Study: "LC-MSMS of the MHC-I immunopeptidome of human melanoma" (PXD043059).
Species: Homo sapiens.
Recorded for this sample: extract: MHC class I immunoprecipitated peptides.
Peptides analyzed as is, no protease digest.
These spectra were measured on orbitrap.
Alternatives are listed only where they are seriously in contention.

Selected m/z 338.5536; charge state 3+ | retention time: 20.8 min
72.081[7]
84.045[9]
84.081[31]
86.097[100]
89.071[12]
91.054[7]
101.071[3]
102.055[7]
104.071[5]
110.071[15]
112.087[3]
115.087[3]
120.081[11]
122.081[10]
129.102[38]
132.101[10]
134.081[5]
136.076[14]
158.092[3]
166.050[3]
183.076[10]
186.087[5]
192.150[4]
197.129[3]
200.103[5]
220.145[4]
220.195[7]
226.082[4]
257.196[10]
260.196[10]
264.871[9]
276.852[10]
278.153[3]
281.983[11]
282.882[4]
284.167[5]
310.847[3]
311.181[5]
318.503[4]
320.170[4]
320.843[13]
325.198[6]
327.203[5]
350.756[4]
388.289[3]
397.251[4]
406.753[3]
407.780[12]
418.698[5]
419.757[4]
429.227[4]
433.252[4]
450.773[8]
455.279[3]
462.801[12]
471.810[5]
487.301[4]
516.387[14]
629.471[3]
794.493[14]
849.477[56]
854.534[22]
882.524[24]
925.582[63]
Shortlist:
* AQNAIKKKL (75%)
* AQNAIKKKI (20%)
Leucine and isoleucine cannot be told apart here.
Ions assigned (top candidate):
- 84.045: imm. Q-17
- 84.081: imm. K-17
- 86.097: imm. L/I
- 101.071: imm. Q
- 132.101: y1
- 183.076: b2-17
- 200.103: b2
- 260.196: y2
- 350.756: y6^2
- 388.289: y3
- 407.780: y7^2
- 471.810: y8^2
- 516.387: y4
- 629.471: y5
- 925.582: y8-17